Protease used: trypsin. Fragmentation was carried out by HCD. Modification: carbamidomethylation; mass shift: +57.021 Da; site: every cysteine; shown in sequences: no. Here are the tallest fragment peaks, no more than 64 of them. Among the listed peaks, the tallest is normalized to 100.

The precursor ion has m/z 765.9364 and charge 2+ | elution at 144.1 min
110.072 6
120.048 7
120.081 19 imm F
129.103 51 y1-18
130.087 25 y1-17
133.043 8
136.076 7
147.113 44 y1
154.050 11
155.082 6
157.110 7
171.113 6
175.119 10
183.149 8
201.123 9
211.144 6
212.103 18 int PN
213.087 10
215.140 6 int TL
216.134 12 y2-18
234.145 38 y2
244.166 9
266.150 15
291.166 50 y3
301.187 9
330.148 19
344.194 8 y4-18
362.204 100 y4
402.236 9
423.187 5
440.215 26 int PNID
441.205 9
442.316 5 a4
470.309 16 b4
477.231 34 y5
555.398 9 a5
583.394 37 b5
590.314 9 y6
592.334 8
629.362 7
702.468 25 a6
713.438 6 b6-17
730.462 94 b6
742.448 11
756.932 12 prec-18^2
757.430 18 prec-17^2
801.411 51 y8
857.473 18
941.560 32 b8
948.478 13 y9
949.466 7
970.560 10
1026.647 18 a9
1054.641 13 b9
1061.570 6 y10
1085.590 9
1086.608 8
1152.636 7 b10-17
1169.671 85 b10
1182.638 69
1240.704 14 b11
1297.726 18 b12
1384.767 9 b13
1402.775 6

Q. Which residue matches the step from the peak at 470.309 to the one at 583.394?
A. The gap equals 113.085 and corresponds to leucine or isoleucine (L/I), which has a residue mass of 113.084.

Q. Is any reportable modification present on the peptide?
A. None to report.

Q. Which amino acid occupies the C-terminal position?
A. Residue: lysine (K).

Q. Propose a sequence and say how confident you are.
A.
#1 RTLVLFPNIDAGSK - high

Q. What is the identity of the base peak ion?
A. At m/z 362.204: y4, corresponding to the last 4 residues (AGSK), charge 1+.